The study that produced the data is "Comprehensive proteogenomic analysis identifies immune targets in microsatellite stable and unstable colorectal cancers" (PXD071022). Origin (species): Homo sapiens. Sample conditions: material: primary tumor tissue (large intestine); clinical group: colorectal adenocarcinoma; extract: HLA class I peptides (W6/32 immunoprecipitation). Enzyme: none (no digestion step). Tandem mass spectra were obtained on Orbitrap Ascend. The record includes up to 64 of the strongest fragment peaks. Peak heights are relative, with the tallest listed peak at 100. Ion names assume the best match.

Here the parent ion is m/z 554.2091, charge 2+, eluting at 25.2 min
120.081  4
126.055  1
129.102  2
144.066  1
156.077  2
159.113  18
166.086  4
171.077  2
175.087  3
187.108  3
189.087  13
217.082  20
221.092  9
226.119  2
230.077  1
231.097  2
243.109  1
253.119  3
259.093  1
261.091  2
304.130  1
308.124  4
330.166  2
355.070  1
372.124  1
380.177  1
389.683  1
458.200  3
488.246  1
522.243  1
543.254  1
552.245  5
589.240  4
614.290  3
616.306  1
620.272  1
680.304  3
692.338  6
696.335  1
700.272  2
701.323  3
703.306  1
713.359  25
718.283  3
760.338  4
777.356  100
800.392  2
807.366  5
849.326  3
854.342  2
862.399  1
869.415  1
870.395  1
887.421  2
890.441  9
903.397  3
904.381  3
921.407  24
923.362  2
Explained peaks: y1 +H = 156.08; y2 +S = 243.11; y4 +TN = 458.20; y5 +M = 589.24; y6 +E = 718.28; y7 +M = 849.33; b2 +EE = 259.09; y4-NH3^2+ = 221.09; y6-H2O = 700.27; b3-H2O = 372.12; a2 = 231.10
Likeliest peptide: EEMEMTNSH
Match probability: 0.90
Calculated mass: 1106.4009 Da
Precursor mass error: +2.5 ppm
Backbone bonds with an ion: 6 of 8
From protein: Leucine-rich repeat flightless-interacting protein 2 (LRRFIP2, Q9Y608)
Position in protein: 694-702
Species: Homo sapiens
Order not fixed by the main ion series: T6-N7